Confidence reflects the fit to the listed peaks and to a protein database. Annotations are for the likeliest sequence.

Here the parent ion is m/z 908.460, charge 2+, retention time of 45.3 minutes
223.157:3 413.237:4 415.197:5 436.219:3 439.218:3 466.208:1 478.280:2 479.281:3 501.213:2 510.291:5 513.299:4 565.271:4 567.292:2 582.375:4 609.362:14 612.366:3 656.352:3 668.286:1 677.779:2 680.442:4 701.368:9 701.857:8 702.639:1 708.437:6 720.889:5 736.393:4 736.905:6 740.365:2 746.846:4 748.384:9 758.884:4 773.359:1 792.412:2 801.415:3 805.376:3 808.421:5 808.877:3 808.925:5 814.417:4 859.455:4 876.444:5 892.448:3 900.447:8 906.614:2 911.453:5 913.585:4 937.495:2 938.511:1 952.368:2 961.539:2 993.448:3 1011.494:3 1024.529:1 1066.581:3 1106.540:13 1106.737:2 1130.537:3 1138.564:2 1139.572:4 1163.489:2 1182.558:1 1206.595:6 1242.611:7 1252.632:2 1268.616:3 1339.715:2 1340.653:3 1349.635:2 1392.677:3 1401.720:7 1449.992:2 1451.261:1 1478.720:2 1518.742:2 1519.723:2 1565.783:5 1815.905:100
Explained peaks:
937.495 → y7
1024.529 → y8
1138.564 → y9
1565.783 → y13
478.280 → b4
792.412 → b7
565.271 → b10²⁺
1242.611 → b11
223.157 → a2
Likeliest peptide: HLNLAENSSYIHVYR 90%
Modified residues: none | Theoretical neutral mass: 1814.9064 Da | Cleavages seen: 7 of 14 | Taxon: Homo sapiens | Observed mass: 1814.905 Da | Order not fixed by the main ion series: H1-L2, N3-L4, A5-E6, S9-Y10, H12-R15

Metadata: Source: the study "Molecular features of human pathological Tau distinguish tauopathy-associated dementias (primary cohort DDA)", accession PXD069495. This one is from Homo sapiens. The sample: material: cerebral cortex; clinical group: chronic traumatic encephalopathy; extract: sarkosyl-insoluble fraction. The proteins had been digested by trypsin. The measurements were made on timsTOF Pro.